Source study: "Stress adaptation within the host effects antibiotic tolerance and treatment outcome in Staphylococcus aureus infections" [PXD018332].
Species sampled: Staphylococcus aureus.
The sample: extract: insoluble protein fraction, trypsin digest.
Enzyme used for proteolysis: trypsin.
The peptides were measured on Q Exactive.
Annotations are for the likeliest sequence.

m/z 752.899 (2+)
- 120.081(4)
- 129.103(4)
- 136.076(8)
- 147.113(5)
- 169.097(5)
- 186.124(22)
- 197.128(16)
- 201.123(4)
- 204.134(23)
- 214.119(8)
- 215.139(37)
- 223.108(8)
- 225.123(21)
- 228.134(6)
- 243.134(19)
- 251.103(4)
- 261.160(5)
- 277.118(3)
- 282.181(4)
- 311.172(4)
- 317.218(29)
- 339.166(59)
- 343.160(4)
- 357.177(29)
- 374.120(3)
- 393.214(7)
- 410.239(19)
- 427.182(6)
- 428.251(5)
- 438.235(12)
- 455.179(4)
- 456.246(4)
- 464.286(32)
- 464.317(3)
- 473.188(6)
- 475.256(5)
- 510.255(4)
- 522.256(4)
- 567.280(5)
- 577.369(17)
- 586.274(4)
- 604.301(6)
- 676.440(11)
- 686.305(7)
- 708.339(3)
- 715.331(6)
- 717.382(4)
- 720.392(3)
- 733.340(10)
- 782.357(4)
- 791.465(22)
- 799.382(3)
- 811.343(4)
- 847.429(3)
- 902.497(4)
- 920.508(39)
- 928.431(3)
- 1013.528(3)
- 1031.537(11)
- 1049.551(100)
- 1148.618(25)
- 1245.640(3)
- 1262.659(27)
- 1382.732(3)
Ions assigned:
- y1, 147.113
- y2, 204.134
- y3, 317.218
- y4, 464.286
- y5, 577.369
- y6, 676.440
- y7, 791.465
- y8, 920.508
- y9, 1049.551
- y10, 1148.618
- y11, 1262.659
- b2, 243.134
- b3, 357.177
- b4, 456.246
- b8, 928.431
- y1-H2O, 129.103
- y2-H2O, 186.124
- y8-H2O, 902.497
- y9-H2O, 1031.537
- y11-NH3, 1245.640
- b2-H2O, 225.123
- b3-H2O, 339.166
- b4-H2O, 438.235
- b5-H2O, 567.280
- b7-H2O, 811.343
- a2, 215.139
- a4, 428.251
- NV internal, 214.119
- LN internal, 228.134
- LF internal, 261.160
- NVE internal, 343.160
- EED internal, 374.120
- VEED internal, 473.188
- DVLF internal, 475.256
- imm(F), 120.081
Peptide matches:
1. ELNVEEDVLFLGK, 99%
Modified residues: none | Elemental formula: C68H109N15O23 | Explained intensity: 79% | Bonds covered: 11 of 12 | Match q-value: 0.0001 | Neutral mass: 1503.783 Da